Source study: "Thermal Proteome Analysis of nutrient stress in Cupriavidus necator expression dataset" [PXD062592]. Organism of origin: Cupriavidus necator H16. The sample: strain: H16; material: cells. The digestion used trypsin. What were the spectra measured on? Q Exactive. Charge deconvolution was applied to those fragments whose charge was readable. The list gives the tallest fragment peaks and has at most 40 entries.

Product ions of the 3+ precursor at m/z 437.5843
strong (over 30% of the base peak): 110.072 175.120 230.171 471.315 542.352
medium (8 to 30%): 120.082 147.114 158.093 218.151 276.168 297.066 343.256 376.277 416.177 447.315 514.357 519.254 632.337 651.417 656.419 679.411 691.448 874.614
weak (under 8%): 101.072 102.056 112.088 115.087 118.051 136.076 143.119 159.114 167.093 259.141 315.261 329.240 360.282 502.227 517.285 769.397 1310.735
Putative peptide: (tmt)-LQAHLNETR [secure]
Formula: C53[13C]4H96N17[15N]O17
Calculated monoisotopic mass: 1309.7305 Da
Mass error: +0.4 ppm
Bond coverage: 7 of 8
From protein: Stress-induced protein (H16_A0952, Q0KD24)
Protein positions: 245-253
Protein's organism: Cupriavidus necator
Order not fixed by the main ion series: N6-E7
Peaks accounted for: y(1) at 175.120; y(2) at 276.168; y(4) at 519.254; y(5) at 632.337; y(6) at 769.397; b(1) at 343.256; b(2) at 471.315; b(3) at 542.352; b(4) at 679.411; y(1)-NH3 at 158.093; y(2)-NH3 at 259.141; y(4)-NH3 at 502.227; a(1) at 315.261; a(3) at 514.357; a(4) at 651.417; precursor at 1310.735; imm. Q at 101.072; imm. E at 102.056; imm. H at 110.072; imm. R-NH3 at 112.088; tag ion at 230.171